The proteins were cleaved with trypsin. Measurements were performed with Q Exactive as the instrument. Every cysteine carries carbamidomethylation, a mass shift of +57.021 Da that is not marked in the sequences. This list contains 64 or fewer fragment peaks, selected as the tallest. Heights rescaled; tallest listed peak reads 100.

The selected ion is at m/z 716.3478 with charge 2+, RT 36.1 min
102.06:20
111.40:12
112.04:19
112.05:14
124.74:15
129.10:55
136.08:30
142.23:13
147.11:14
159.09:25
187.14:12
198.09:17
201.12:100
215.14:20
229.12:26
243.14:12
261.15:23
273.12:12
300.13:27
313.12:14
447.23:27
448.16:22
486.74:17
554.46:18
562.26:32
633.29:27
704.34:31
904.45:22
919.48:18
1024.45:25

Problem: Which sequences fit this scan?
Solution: VEGGGQSLAADWNK - 99%

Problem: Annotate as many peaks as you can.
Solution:
y1: 147.11
y2: 261.15
y3: 447.23
y4: 562.26
y5: 633.29
y6: 704.34
y8: 904.45
b2: 229.12
y1-H2O: 129.10
a2: 201.12
int. GGGQ: 300.13
imm(E): 102.06
imm(W): 159.09

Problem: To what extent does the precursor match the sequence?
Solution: Against the calculated m/z of 716.3468, the error is +1.4 ppm.

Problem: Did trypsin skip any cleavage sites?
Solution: The peptide contains none.